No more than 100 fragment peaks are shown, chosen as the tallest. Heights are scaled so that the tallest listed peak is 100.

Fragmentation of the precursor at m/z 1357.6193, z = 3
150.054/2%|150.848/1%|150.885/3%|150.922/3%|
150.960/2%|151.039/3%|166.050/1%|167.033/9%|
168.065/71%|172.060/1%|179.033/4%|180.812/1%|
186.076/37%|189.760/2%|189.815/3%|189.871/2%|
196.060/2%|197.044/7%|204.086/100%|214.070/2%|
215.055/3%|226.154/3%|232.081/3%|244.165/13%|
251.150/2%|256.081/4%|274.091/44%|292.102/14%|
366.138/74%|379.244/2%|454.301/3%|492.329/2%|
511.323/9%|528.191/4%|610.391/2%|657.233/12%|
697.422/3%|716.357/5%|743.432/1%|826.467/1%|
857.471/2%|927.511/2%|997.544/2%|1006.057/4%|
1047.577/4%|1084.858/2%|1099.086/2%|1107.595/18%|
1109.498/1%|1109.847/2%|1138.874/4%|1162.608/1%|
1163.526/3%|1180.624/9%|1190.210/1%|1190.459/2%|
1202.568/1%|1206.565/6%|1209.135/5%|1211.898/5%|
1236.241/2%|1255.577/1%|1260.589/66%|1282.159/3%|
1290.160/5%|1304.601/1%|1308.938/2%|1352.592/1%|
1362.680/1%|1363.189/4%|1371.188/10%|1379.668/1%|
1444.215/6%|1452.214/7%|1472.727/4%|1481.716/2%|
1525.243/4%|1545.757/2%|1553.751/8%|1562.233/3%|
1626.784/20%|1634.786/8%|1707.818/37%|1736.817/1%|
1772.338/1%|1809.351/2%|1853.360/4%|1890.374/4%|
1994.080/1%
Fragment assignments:
- 168.065: oxonium HexNAc-2H2O
- 186.076: oxonium HexNAc-H2O
- 204.086: oxonium HexNAc
- 226.154: y(2)-H2O+
- 244.165: y(2)+
- 251.150: internal LH
- 274.091: oxonium NeuAc-H2O
- 292.102: oxonium NeuAc
- 366.138: oxonium HexHexNAc
- 379.244: b(3)+
- 454.301: y(4)+
- 492.329: b(4)+
- 511.323: y(5)+
- 528.191: oxonium Hex2HexNAc
- 610.391: y(6)+
- 657.233: oxonium HexHexNAcNeuAc
- 697.422: y(7)+
- 743.432: b(6)+
- 826.467: y(8)+
- 857.471: b(7)+
- 927.511: y(9)+
- 1006.057: Y0++
- 1107.595: Y1++
- 1180.624: Y1+Fuc++
- 1209.135: Y2++
- 1282.159: Y2+Fuc++
- 1290.160: Y3++
- 1371.188: Y4++
- 1452.214: Y5++
Proposed peptide: KLHINHNN[Glycan:HexNAc4Hex5Fuc1NeuAc1]LTESVGPLPK
Est. probability: 0.90
PTMs: an N-glycan of composition HexNAc4Hex5Fuc1NeuAc1 on N8
Formula: C168H276N32O83
Mass error: +0.0 ppm
Share of listed intensity explained: 62%
Cleavages seen: 11 of 17
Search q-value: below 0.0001
Precursor neutral mass: 4069.836 Da
Residues the ladder does not order: K1-H3, N5-H6, N8-L9, P15-L16, P17-K18

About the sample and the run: Enzyme used for proteolysis: trypsin. Dissociation method: HCD.